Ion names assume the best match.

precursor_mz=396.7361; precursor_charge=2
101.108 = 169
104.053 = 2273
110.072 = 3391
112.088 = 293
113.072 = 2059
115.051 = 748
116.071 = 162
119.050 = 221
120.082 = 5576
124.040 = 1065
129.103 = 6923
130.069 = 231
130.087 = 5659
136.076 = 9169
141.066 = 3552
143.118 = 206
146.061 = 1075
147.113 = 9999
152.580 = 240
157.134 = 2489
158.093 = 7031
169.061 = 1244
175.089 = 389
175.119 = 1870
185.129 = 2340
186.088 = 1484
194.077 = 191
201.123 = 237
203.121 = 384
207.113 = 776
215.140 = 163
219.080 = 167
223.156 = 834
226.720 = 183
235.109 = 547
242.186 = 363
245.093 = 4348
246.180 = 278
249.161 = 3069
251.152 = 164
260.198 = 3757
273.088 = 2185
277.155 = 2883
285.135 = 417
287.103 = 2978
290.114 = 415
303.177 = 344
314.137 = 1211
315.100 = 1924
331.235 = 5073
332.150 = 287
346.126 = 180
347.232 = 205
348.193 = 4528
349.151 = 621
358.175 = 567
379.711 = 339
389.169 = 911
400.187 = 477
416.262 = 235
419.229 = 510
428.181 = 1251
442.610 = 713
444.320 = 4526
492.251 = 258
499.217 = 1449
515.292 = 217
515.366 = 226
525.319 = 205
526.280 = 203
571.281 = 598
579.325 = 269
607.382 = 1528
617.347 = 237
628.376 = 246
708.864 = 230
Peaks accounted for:
147.113  y(1)
260.198  y(2)
331.235  y(3)
444.320  y(4)
607.382  y(5)
186.088  b(2)
349.151  b(3)
129.103  y(1)-H2O
130.087  y(1)-NH3
242.186  y(2)-H2O
169.061  b(2)-NH3
158.093  a(2)
157.134  IA-CO internal
185.129  IA internal
207.113  AY-CO internal
235.109  AY internal
249.161  YI-CO internal
277.155  YI internal
348.193  AYI internal
419.229  AYIA internal
101.108  K immonium
136.076  Y immonium
Sequence: NAYIAIK
Assignment confidence: fairly confident, 95%
Close rivals: none found
PTMs: none
Formula: C37H61N9O10
Precursor mass error: +4.4 ppm
Backbone bonds with an ion: 5 of 6

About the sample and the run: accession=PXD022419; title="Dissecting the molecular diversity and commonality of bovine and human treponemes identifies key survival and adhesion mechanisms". Recorded for this sample: material: cell pellet. enzyme=trypsin. The mass spectrometer used for acquisition was Q Exactive.